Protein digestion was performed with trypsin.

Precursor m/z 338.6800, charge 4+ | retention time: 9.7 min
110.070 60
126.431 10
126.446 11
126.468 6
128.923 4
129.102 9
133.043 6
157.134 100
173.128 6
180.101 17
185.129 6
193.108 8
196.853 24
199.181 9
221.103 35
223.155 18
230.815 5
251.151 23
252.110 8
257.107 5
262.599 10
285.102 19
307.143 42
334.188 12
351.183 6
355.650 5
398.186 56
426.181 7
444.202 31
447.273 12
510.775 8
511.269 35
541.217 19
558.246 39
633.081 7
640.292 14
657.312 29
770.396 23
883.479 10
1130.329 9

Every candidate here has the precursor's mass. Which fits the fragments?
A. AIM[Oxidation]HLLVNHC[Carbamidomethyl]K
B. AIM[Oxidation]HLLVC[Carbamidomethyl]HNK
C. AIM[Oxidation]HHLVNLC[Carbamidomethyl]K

Answer: A

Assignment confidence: firm, 99%
Peak assignments:
ion	m/z
y2	307.143
y3	444.202
y4	558.246
y5	657.312
y6	770.396
y7	883.479
y8(2+)	510.775
b2	185.129
y1-H2O	129.102
y4-NH3	541.217
y5-NH3	640.292
a2	157.134
internal HL-CO	223.155
internal HL	251.151
internal NH	252.110
internal M[Oxidation]H-CO	257.107
internal M[Oxidation]H	285.102
internal IM[Oxidation]H	398.186
internal IM[Oxidation]HL	511.269
immonium H	110.070
immonium C(cam)	133.043